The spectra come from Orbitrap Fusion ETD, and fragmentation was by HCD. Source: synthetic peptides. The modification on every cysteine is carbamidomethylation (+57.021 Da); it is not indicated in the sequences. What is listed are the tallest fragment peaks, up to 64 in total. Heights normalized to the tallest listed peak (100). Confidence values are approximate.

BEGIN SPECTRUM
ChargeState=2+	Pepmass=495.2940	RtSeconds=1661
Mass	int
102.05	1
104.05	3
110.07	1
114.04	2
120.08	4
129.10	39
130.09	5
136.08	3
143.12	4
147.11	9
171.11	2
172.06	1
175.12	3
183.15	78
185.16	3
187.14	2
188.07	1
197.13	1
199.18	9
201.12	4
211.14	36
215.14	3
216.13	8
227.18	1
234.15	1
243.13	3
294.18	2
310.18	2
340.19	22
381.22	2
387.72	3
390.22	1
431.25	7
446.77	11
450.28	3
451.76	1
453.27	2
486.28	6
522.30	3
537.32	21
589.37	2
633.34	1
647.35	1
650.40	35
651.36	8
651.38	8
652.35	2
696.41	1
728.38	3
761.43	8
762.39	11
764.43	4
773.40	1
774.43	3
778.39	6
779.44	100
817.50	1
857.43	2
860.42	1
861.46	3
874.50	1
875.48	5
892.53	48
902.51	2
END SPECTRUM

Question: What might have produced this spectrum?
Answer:
  PLEISRFK, 99%

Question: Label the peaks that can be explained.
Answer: 147.11 is y(1); 294.18 is y(2); 450.28 is y(3); 537.32 is y(4); 650.40 is y(5); 779.44 is y(6); 390.22 is y(6)(2+); 892.53 is y(7); 446.77 is y(7)(2+); 211.14 is b(2); 340.19 is b(3); 453.27 is b(4); 696.41 is b(6); 129.10 is y(1)-H2O; 130.09 is y(1)-NH3; 761.43 is y(6)-H2O; 381.22 is y(6)-H2O(2+); 183.15 is a(2); 486.28 is parent-H2O(2+); 201.12 is internal-IS; 215.14 is internal-LE-CO; 243.13 is internal-LE; 102.05 is E immonium; 120.08 is F immonium